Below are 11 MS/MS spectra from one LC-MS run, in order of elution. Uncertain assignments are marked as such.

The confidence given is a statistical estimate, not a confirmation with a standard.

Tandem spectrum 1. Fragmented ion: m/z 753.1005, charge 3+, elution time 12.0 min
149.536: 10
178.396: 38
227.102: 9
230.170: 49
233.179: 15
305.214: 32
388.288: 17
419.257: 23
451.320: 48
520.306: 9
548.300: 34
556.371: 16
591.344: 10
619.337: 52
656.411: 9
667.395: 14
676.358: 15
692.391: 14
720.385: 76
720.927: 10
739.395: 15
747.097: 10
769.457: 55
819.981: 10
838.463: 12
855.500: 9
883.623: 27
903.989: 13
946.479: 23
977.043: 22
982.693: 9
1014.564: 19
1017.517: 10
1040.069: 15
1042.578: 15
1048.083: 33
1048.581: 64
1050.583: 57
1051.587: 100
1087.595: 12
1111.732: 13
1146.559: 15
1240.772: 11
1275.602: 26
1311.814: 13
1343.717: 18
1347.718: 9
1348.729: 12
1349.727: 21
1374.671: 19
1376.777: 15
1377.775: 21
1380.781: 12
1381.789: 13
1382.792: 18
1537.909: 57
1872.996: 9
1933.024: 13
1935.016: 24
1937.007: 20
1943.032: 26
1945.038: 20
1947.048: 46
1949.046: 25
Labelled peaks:
m/z 451.320: y1 +K(tmtpro)
m/z 883.623: y2 +K(tmtpro)
m/z 982.693: y3 +V
m/z 1111.732: y4 +Q(deam)
m/z 556.371: y4^2+
m/z 1240.772: y5 +E
m/z 1311.814: y6 +A
m/z 656.411: y6^2+
m/z 720.927: y7^2+ +E
m/z 1537.909: y8 +P
m/z 769.457: y8^2+
m/z 819.981: y9^2+ +T
m/z 855.500: y10^2+ +A
m/z 419.257: b1 +(tmtpro)-N
m/z 548.300: b2 +E
m/z 619.337: b3 +A
m/z 720.385: b4 +T
m/z 946.479: b6 +PE
m/z 1017.517: b7 +A
m/z 1146.559: b8 +E
m/z 1275.602: b9 +Q(deam)
m/z 1374.671: b10 +V
m/z 903.989: b11^2+ +K(tmtpro)
m/z 520.306: a2
m/z 591.344: a3
m/z 692.391: a4
m/z 747.097: precursor-18^3+
m/z 227.102: int. PE
m/z 305.214: cleaved tag
Proposed peptides:
  (tmtpro)-NEATPEAEQ(deam)VK(tmtpro)K(tmtpro) - 99%
Calculated monoisotopic mass: 2256.2783 Da | Error: +0.6 ppm | Explained intensity: 44% | Organism: Saccharomyces cerevisiae | Order not shown by the fragments: none

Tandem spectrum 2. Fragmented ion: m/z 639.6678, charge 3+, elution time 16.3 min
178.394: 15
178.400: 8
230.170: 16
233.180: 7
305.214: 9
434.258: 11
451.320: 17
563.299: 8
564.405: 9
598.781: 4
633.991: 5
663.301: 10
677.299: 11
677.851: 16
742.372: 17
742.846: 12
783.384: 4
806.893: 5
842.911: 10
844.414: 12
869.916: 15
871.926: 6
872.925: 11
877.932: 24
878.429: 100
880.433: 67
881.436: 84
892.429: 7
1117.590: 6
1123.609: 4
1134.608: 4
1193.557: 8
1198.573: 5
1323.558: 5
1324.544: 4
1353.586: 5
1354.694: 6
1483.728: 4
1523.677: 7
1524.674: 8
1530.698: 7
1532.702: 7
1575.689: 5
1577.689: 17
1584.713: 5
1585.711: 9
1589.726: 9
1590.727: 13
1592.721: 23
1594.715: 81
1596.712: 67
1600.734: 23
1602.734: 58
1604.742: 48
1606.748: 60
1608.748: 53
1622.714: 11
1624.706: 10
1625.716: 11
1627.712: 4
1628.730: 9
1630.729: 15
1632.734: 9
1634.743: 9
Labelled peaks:
m/z 451.320: y1 +K(tmtpro)
m/z 564.405: y2 +L
m/z 1134.608: y6
m/z 1354.694: y8 +GY
m/z 677.851: y8^2+
m/z 1483.728: y9 +E
m/z 742.372: y9^2+
m/z 434.258: b1 +(tmtpro)-E
m/z 563.299: b2 +E
m/z 783.384: b4 +GY
m/z 1353.586: b8
m/z 1117.590: y6-17
m/z 633.991: precursor-17^3+
m/z 305.214: cleaved tag
Proposed peptides:
  (tmtpro)-EEGYYQQELK(tmtpro) with a sodium ion in place of a proton (+21.982 Da); the site is not settled - 25%

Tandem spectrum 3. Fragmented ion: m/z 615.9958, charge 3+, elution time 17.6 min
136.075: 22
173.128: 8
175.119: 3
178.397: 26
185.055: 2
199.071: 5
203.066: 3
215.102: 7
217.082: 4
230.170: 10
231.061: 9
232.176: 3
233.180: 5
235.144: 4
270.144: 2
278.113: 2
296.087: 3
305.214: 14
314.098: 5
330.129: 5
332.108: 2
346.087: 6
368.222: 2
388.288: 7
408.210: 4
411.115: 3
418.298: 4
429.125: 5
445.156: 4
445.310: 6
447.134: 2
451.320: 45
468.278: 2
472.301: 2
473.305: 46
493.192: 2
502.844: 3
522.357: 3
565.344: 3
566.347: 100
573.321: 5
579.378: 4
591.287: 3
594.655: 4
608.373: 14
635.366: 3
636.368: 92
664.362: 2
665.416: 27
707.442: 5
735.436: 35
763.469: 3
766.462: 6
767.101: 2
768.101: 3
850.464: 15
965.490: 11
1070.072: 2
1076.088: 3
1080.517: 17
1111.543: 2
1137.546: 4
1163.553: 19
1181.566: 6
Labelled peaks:
m/z 451.320: y1 +K(tmtpro)
m/z 566.347: y2 +D
m/z 665.416: y3 +V
m/z 766.462: y4 +T
m/z 1111.543: y7 +DDD
m/z 473.305: b2 +(tmtpro)-PA
m/z 636.368: b3 +Y
m/z 735.436: b4 +V
m/z 850.464: b5 +D
m/z 965.490: b6 +D
m/z 1080.517: b7 +D
m/z 1181.566: b8 +T
m/z 1163.553: b8-18
m/z 445.310: a2
m/z 608.373: a3
m/z 707.442: a4
m/z 199.071: int. DT-18
m/z 203.066: int. DD-28
m/z 215.102: int. VD
m/z 217.082: int. DT
m/z 231.061: int. DD
m/z 314.098: int. DDT-18
m/z 330.129: int. VDD
m/z 332.108: int. DDT
m/z 346.087: int. DDD
m/z 445.156: int. VDDD
m/z 447.134: int. DDDT
m/z 493.192: int. YVDD
m/z 136.075: immonium Y
m/z 305.214: cleaved tag
Proposed peptides:
  (tmtpro)-PAYVDDDTVDK(tmtpro) - 99%
Calculated monoisotopic mass: 1844.9653 Da | Error: +0.1 ppm | Explained intensity: 79% | Organism: Saccharomyces cerevisiae | Order not shown by the fragments: P1-A2

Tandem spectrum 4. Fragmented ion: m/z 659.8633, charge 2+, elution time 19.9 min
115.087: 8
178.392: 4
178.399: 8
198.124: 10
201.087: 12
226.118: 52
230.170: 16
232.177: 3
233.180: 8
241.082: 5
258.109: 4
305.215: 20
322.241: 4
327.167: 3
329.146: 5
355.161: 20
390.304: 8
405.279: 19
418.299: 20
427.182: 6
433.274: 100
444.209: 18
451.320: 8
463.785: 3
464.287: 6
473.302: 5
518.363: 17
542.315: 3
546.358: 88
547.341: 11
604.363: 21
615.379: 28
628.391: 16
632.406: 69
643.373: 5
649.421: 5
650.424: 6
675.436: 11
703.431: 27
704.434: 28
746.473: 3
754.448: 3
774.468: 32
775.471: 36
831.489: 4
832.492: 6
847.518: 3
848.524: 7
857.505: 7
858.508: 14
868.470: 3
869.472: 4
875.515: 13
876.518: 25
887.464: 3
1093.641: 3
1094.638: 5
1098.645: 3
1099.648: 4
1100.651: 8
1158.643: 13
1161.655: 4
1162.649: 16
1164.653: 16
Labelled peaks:
m/z 444.209: y4
m/z 418.299: b1 +(tmtpro)-I
m/z 547.341: b2 +E
m/z 604.363: b3 +G
m/z 703.431: b4 +V
m/z 774.468: b5 +A
m/z 875.515: b6 +T
m/z 201.087: y2-18
m/z 329.146: y3-18
m/z 427.182: y4-17
m/z 857.505: b6-18
m/z 390.304: a1
m/z 675.436: a4
m/z 746.473: a5
m/z 847.518: a6
m/z 305.215: cleaved tag
Proposed peptides:
  (tmtpro)-IEGVATPQEA - 99%
Calculated monoisotopic mass: 1317.7101 Da | Error: +1.5 ppm | Explained intensity: 23% | Organism: Saccharomyces cerevisiae | Order not shown by the fragments: P7-A10

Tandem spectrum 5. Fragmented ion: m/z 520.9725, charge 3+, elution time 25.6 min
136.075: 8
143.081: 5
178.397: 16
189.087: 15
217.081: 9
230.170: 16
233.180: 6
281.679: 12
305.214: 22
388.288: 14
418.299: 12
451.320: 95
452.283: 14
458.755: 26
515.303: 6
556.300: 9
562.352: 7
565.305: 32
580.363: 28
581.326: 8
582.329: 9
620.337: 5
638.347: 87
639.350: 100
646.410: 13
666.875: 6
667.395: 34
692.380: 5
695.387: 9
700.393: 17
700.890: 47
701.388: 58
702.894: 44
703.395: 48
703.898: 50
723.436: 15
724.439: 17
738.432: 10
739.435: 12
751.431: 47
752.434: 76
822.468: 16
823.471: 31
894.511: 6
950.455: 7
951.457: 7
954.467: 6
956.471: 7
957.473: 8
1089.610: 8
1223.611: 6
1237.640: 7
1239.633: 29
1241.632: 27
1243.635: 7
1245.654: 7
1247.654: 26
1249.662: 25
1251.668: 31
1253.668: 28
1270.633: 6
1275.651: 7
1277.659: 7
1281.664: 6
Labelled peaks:
m/z 451.320: y1 +K(tmtpro)
m/z 580.363: y2 +E
m/z 667.395: y3 +S
m/z 738.432: y4 +A
m/z 452.283: b1 +(tmtpro)-F
m/z 581.326: b2 +E
m/z 638.347: b3 +G
m/z 751.431: b4 +L
m/z 822.468: b5 +A
m/z 562.352: y2-18
m/z 281.679: y2-18^2+
m/z 620.337: b3-18
m/z 723.436: a4
m/z 305.214: cleaved tag
m/z 582.329: b2 M+1
m/z 639.350: b3 M+1
m/z 724.439: a4 M+1
m/z 739.435: y4 M+1
m/z 752.434: b4 M+1
m/z 823.471: b5 M+1
Proposed peptides:
  (tmtpro)-FEGLAASEK(tmtpro) selected as M+1 - 99%
Calculated monoisotopic mass: 1558.8852 Da | Explained intensity: 47% | Organism: Saccharomyces cerevisiae | Order not shown by the fragments: none

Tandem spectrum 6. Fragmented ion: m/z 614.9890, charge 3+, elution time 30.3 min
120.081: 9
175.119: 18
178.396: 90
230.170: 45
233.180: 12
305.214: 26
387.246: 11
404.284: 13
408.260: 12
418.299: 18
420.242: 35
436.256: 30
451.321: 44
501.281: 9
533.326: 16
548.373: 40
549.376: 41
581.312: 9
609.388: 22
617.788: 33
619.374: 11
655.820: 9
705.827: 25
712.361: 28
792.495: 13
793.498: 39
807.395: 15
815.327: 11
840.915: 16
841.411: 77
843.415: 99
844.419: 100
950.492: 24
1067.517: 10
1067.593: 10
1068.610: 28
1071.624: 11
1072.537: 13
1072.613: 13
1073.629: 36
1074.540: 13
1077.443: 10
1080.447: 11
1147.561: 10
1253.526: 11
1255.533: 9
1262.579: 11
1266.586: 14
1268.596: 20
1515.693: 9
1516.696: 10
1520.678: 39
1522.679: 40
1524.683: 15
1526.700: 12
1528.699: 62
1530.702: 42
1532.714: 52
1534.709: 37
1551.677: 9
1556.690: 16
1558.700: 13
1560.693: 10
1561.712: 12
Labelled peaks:
m/z 451.321: y1 +K(tmtpro)
m/z 609.388: y3 +AS
m/z 1147.561: y8
m/z 655.820: y9^2+ +Y
m/z 712.361: y10^2+ +I
m/z 420.242: b1 +(tmtpro)-D
m/z 533.326: b2 +I
m/z 1072.537: y7-18
m/z 305.214: cleaved tag
Proposed peptides:
  (tmtpro)-DIYGWTGDASK(tmtpro) with a sodium ion in place of a proton (+21.982 Da) (unlocalised) - 40%

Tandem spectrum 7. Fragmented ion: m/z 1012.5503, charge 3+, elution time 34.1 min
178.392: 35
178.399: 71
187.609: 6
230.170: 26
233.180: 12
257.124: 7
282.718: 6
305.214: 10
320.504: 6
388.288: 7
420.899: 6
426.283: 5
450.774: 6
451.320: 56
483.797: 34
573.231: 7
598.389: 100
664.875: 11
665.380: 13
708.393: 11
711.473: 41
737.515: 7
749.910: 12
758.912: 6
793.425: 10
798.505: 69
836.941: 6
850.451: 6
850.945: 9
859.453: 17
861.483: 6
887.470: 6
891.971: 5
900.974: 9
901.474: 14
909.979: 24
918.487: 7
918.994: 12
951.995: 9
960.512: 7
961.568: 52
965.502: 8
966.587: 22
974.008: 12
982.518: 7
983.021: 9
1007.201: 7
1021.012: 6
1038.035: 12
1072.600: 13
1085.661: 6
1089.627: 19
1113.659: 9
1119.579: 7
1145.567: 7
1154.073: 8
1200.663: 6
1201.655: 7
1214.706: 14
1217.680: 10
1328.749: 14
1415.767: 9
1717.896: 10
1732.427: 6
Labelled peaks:
m/z 451.320: y1 +K(tmtpro)
m/z 598.389: y2 +F
m/z 711.473: y3 +I
m/z 798.505: y4 +S
m/z 961.568: y5 +Y
m/z 1089.627: y6 +Q
m/z 1217.680: y7 +Q
m/z 737.515: b1 +(tmtpro)-K(tmtpro)
m/z 426.283: b2^2+ +N
m/z 966.587: b3 +D
m/z 483.797: b3^2+
m/z 1113.659: b4 +F
m/z 1214.706: b5 +T
m/z 1328.749: b6 +N
m/z 664.875: b6^2+
m/z 1415.767: b7 +S
m/z 708.393: b7^2+
m/z 758.912: b8^2+ +T
m/z 1717.896: b10 +SN
m/z 859.453: b10^2+
m/z 909.979: b11^2+ +T
m/z 974.008: b12^2+ +Q
m/z 1038.035: b13^2+ +Q
m/z 1072.600: y6-17
m/z 1200.663: y7-17
m/z 749.910: b8-18^2+
m/z 793.425: b9-18^2+
m/z 850.451: b10-18^2+
m/z 850.945: b10-17^2+
m/z 900.974: b11-18^2+
m/z 965.502: b12-17^2+
m/z 1154.073: b15-18^2+
m/z 1085.661: a4
m/z 257.124: int. QQ
m/z 305.214: cleaved tag
m/z 665.380: b6^2+ M+1
m/z 901.474: b11-18^2+ M+1
Proposed peptides:
  (tmtpro)-K(tmtpro)NDFTNSTSNTQQYSIFK(tmtpro) - 99%
Calculated monoisotopic mass: 3034.6182 Da | Error: +3.6 ppm | Explained intensity: 70% | Organism: Saccharomyces cerevisiae | Order not shown by the fragments: S9-N10

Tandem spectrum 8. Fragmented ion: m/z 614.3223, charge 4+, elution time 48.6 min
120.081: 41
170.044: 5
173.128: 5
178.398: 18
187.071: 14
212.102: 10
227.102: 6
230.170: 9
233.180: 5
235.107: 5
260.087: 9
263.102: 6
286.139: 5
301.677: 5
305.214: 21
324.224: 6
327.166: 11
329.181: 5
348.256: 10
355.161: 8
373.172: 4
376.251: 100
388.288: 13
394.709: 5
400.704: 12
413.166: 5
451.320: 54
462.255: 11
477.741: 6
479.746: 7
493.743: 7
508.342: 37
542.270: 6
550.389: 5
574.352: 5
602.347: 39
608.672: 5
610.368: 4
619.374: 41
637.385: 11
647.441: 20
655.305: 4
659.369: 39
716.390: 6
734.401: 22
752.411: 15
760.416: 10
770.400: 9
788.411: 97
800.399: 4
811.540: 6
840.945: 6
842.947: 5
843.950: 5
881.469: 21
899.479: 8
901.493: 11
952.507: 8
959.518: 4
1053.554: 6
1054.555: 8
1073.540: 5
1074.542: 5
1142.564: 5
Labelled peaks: -
Proposed peptides: unassigned

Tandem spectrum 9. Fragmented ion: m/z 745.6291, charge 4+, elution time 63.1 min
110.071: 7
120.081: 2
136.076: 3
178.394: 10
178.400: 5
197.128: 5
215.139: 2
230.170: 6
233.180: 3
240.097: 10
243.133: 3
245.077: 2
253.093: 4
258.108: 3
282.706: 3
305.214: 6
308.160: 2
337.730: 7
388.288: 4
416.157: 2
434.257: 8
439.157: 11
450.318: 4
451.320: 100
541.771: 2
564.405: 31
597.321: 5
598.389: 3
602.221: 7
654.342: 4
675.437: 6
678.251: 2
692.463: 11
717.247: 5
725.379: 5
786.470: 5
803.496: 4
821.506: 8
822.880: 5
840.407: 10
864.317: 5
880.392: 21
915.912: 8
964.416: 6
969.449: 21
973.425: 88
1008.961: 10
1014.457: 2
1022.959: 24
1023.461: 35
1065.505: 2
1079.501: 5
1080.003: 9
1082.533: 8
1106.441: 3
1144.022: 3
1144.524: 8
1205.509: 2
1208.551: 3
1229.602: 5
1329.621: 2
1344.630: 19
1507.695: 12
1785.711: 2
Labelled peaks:
m/z 451.320: y1 +K(tmtpro)
m/z 564.405: y2 +I
m/z 282.706: y2^2+
m/z 692.463: y3 +Q
m/z 821.506: y4 +E
m/z 434.257: b1 +(tmtpro)-E
m/z 597.321: b2 +Y
m/z 654.342: b3 +G
m/z 725.379: b4 +A
m/z 840.407: b5 +D
m/z 969.449: b6 +E
m/z 1082.533: b7 +L
m/z 1229.602: b8 +F
m/z 1344.630: b9 +D
m/z 1507.695: b10 +Y
m/z 822.880: b11^2+ +H
m/z 880.392: b12^2+ +D
m/z 915.912: b13^2+ +A
m/z 973.425: b14^2+ +D
m/z 1022.959: b15^2+ +V
m/z 1079.501: b16^2+ +I
m/z 1144.022: b17^2+ +E
m/z 675.437: y3-17
m/z 803.496: y4-18
m/z 964.416: b14-18^2+
m/z 215.139: int. EL-28
m/z 240.097: int. EQ-18
m/z 243.133: int. EL
m/z 245.077: int. DE
m/z 253.093: int. HD
m/z 258.108: int. EQ
m/z 416.157: int. DYH
m/z 439.157: int. HDAD
m/z 110.071: immonium H
m/z 120.081: immonium F
m/z 136.076: immonium Y
m/z 305.214: cleaved tag
m/z 1023.461: b15^2+ M+1
m/z 1080.003: b16^2+ M+1
m/z 1144.524: b17^2+ M+1
Proposed peptides:
  (tmtpro)-EYGADELFDYHDADVIEQIK(tmtpro) selected as M+1 - 99%
Calculated monoisotopic mass: 2977.4842 Da | Explained intensity: 84% | Organism: Saccharomyces cerevisiae | Order not shown by the fragments: none

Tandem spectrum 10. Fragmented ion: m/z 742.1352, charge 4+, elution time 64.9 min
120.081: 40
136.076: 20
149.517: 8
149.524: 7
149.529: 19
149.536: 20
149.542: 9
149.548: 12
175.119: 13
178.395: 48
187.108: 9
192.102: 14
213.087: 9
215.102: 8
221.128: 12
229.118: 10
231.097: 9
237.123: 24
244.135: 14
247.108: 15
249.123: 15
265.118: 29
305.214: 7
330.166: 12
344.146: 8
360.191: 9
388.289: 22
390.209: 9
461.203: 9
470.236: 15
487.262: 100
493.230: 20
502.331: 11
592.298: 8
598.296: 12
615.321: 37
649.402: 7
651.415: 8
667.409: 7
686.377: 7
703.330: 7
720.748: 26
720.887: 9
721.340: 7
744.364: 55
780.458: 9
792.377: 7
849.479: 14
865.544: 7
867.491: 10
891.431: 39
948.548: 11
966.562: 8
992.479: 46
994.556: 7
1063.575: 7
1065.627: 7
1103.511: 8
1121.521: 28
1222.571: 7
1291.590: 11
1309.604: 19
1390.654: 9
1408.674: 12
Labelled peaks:
m/z 175.119: y1 +R
m/z 390.209: y3 +SQ
m/z 487.262: y4 +P
m/z 244.135: y4^2+
m/z 615.321: y5 +Q
m/z 744.364: y6 +E
m/z 891.431: y7 +F
m/z 992.479: y8 +T
m/z 1121.521: y9 +E
m/z 1222.571: y10 +T
m/z 1309.604: y11 +S
m/z 1408.674: y12 +V
m/z 265.118: b2 +YT
m/z 493.230: b4 +LD
m/z 592.298: b5 +V
m/z 721.340: b6 +E
m/z 792.377: b7 +A
m/z 686.377: b9^2+ +FK(tmtpro)
m/z 470.236: y4-17
m/z 598.296: y5-17
m/z 1103.511: y9-18
m/z 1291.590: y11-18
m/z 1390.654: y12-18
m/z 247.108: b2-18
m/z 360.191: b3-18
m/z 703.330: b6-18
m/z 720.887: b10-18^2+
m/z 237.123: a2
m/z 187.108: int. SV
m/z 213.087: int. TE-18
m/z 215.102: int. DV
m/z 221.128: int. TF-28
m/z 229.118: int. LD
m/z 231.097: int. TE
m/z 249.123: int. TF
m/z 330.166: int. TLD
m/z 344.146: int. DVE
m/z 649.402: int. FK(tmtpro)S-18
m/z 651.415: int. AFK(tmtpro)
m/z 667.409: int. FK(tmtpro)S
m/z 780.458: int. EAFK(tmtpro)
m/z 120.081: immonium F
m/z 136.076: immonium Y
m/z 305.214: cleaved tag
Proposed peptides:
  YTLDVEAFK(tmtpro)SVVSTETFEQPSQR - 99%
Calculated monoisotopic mass: 2964.5041 Da | Error: +2.6 ppm | Explained intensity: 74% | Order not shown by the fragments: Y1-T2, L3-D4, F8-K9, S10-V11, S21-Q22

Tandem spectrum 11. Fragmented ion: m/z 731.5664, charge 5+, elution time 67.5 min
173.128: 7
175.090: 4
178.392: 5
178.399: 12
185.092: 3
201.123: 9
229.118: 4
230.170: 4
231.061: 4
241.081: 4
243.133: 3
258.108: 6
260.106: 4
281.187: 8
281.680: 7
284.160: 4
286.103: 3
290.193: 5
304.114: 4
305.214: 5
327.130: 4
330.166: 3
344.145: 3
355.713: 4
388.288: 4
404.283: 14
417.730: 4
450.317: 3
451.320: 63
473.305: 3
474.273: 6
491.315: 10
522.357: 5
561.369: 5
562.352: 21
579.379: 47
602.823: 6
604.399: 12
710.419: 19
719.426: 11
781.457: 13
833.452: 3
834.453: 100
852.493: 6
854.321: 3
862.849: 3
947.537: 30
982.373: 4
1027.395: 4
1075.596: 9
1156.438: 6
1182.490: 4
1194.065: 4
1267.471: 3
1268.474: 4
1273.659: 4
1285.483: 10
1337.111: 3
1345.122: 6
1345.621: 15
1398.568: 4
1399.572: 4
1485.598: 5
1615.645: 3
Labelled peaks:
m/z 451.320: y1 +K(tmtpro)
m/z 579.379: y2 +Q
m/z 290.193: y2^2+
m/z 710.419: y3 +M
m/z 355.713: y3^2+
m/z 781.457: y4 +A
m/z 852.493: y5 +A
m/z 404.283: b1 +(tmtpro)-V
m/z 491.315: b2 +S
m/z 604.399: b3 +L
m/z 719.426: b4 +D
m/z 834.453: b5 +D
m/z 947.537: b6 +L
m/z 1075.596: b7 +Q
m/z 1345.122: b21^2+
m/z 561.369: y2-18
m/z 562.352: y2-17
m/z 281.680: y2-17^2+
m/z 1345.621: y21-17^2+
m/z 473.305: b2-18
m/z 1273.659: b9-18
m/z 173.128: int. SL-28
m/z 201.123: int. SL
m/z 229.118: int. LD
m/z 231.061: int. DD
m/z 243.133: int. IE
m/z 258.108: int. QQ(deam)
m/z 260.106: int. MQ
m/z 286.103: int. STD-18
m/z 304.114: int. STD
m/z 330.166: int. Q(deam)SI
m/z 344.145: int. LDD
m/z 305.214: cleaved tag
Proposed peptides:
  (tmtpro)-VSLDDLQQ(deam)SIEEDEDHVQSTDIAAMQK(tmtpro) - 90%
Calculated monoisotopic mass: 3652.7911 Da | Error: +1.2 ppm | Explained intensity: 77% | Organism: Saccharomyces cerevisiae | Order not shown by the fragments: Q8-D21

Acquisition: Biological source: Saccharomyces cerevisiae. Cells harvested by centrifugation, rinsed with 20% TCA, digested, TMT-labelled and multiplexed; proteome and phosphopeptide-enriched fractions analysed on Orbitrap Fusion Lumos and Orbitrap Eclipse. Sample conditions: strain: W303; material: cells; genotype: wild type; medium: YEPD (yeast extract, peptone, glucose); method: TMT isobaric labelling. Protease: trypsin. Ion dissociation was performed by HCD.